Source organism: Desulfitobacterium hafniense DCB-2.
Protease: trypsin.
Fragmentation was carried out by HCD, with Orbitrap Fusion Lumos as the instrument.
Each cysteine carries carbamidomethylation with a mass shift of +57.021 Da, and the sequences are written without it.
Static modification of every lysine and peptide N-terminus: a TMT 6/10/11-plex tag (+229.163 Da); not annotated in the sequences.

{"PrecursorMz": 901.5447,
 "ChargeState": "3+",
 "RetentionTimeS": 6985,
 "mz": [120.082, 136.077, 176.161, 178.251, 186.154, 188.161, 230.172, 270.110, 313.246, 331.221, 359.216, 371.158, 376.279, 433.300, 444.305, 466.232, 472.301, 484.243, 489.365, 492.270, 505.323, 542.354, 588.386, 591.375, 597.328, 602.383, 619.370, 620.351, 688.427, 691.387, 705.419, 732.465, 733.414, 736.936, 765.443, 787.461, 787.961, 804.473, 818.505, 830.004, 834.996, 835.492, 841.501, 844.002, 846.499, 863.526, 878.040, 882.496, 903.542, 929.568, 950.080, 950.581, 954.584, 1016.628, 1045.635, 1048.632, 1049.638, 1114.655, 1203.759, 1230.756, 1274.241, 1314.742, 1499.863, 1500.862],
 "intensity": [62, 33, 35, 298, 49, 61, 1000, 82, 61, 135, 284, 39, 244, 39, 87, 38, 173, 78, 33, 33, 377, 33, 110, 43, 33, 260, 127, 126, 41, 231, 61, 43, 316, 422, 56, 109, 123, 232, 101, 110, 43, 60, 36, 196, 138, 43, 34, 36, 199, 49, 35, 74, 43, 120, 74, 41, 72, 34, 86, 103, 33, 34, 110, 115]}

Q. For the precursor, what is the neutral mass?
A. The calculation (m/z − 1.00728) × 3 returns 2701.612 Da.

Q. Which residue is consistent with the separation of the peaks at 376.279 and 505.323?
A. Difference 129.044, in line with glutamate (E) (residue mass 129.043).

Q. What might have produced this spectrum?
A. EIFNIKPGDTLIVLADEK - very strong, 99%

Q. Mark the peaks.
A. [(120.082, "immonium F"), (230.172, "intact tag"), (270.110, "PGD internal"), (331.221, "a1"), (359.216, "b1"), (371.158, "PGDT internal"), (376.279, "y1"), (444.305, "a2"), (472.301, "b2"), (484.243, "PGDTL internal"), (505.323, "y2"), (591.375, "a3"), (597.328, "PGDTLI internal"), (602.383, "b6++"), (619.370, "b3"), (620.351, "y3"), (691.387, "y4"), (705.419, "a4"), (732.465, "FNIK internal"), (733.414, "b4"), (736.936, "b9++"), (787.461, "b10++"), (787.961, "b10++ isotope"), (804.473, "y5"), (818.505, "a5"), (834.996, "b11-H2O++"), (835.492, "b11-NH3++"), (844.002, "b11++"), (846.499, "b5"), (903.542, "y6"), (950.080, "b13++"), (950.581, "b13++ isotope"), (1016.628, "y7"), (1203.759, "b6"), (1230.756, "y9"), (1499.863, "y12"), (1500.862, "y12 isotope")]

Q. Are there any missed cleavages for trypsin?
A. It has none.

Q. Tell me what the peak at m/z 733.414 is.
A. m/z 733.414 is b4: the first 4 residues (EIFN), charge 1+.

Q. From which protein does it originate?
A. Transcriptional regulator, AbrB family (Dhaf_1655, B8FPH6), residues 28 to 45.